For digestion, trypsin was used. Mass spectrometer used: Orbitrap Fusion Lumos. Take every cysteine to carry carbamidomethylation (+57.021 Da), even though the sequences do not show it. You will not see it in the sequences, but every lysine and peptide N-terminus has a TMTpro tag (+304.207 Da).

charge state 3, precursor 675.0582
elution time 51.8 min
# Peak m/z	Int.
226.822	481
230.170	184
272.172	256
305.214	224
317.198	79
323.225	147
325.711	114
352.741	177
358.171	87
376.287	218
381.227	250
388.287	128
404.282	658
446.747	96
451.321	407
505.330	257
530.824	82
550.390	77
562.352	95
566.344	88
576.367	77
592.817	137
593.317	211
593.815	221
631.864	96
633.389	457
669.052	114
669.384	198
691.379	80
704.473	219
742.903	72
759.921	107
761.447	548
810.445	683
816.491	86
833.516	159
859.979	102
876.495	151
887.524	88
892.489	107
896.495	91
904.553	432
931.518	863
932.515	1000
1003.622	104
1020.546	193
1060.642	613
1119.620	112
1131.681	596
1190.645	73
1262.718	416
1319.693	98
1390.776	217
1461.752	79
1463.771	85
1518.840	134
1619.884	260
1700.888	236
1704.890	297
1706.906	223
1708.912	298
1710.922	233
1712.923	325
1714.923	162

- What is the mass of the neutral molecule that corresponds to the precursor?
  (m/z − 1.00728) × 3 = 2022.153 Da.

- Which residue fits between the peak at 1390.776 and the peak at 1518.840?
  They sit 128.064 apart, and that matches glutamine (Q) (residue mass 128.059).

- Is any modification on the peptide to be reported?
  The answer is no.

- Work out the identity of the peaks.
  272.17 y2 +PR
704.47 y3 +K
352.74 y3^2
833.52 y4 +E
904.55 y5 +A
1003.62 y6 +V
1060.64 y7 +G
530.82 y7^2
1131.68 y8 +A
566.34 y8^2
1262.72 y9 +M
631.86 y9^2
1390.78 y10 +Q
1518.84 y11 +Q
759.92 y11^2
1619.88 y12 +T
810.45 y12^2
404.28 b1 +V
505.33 b2 +T
633.39 b3 +Q
761.45 b4 +Q
892.49 b5 +M
1020.55 b7 +AG
1119.62 b8 +V
1190.65 b9 +A
1319.69 b10 +E
876.50 b11^2 +K
816.49 y4-NH3
887.52 y5-NH3
376.29 a1
669.05 p-H2O^3
669.38 p-NH3^3
358.17 internal TQQ
562.35 internal EK
305.21 intact tag

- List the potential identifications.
  VTQQMAGVAEKPR 0.99

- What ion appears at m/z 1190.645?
  m/z 1190.645 is identified as b9, representing the first 9 residues (VTQQMAGVA), charge 1+.